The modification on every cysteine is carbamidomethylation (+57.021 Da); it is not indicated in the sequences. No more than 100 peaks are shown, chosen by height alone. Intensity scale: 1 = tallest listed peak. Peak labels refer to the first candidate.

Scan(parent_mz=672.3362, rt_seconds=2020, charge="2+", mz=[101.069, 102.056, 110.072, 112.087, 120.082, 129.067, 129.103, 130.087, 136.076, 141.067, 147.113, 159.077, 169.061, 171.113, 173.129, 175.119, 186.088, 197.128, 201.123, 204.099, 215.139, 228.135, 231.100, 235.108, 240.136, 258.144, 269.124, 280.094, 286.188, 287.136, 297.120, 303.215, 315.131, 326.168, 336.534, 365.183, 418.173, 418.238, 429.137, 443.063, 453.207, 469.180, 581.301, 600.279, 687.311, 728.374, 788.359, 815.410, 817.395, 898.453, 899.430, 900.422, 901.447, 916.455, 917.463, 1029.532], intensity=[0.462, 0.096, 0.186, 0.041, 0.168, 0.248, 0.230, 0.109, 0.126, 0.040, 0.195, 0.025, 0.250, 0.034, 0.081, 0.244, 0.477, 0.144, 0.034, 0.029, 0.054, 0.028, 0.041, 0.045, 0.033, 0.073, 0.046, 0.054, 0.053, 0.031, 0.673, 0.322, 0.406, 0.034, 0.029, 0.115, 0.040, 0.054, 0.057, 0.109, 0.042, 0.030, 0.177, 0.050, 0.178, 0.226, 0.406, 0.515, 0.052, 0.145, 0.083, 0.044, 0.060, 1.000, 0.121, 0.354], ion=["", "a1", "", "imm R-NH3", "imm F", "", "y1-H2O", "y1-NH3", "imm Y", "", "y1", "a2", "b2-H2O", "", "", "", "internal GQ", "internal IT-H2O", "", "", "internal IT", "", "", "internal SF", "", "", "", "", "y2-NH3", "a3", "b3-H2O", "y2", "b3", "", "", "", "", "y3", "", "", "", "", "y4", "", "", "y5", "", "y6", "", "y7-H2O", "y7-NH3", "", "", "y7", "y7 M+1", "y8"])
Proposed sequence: EGQITSFYDRK, near certain, 99%
Modifications: none
Molecular formula: C59H90N16O20
Calculated mass: 1342.6517 Da
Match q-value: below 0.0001
Residues whose order the peaks leave open: E1-Q3

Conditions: Sample details: material: cell pellet. The sample was digested using trypsin. Run on Q Exactive.